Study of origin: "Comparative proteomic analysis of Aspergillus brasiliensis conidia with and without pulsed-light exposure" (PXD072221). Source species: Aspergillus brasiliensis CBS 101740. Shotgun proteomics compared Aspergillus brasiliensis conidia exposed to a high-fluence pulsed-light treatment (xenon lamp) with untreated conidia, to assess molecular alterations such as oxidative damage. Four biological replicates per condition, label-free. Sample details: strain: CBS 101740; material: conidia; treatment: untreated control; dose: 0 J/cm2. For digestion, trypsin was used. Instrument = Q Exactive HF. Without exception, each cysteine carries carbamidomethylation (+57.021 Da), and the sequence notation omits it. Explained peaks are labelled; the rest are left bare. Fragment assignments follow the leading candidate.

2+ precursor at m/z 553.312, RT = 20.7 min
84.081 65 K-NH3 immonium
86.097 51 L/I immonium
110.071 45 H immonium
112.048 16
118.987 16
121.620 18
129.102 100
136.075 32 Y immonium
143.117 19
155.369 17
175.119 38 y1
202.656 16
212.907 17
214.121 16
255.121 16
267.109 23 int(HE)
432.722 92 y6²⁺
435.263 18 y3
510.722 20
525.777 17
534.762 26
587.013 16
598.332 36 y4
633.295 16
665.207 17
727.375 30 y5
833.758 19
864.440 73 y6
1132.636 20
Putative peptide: KIHEYLFR
Estimated probability: 0.99
Other possibilities: none
Mods: none; Formula: C53H80N14O12; Theoretical neutral mass: 1104.6080 Da; Source protein: Plectin/eS10 N-terminal domain-containing protein (ASPBRDRAFT_205502, A0A1L9UNZ4); Residues: 29-36; Organism: Aspergillus brasiliensis; Measured neutral mass: 1104.609 Da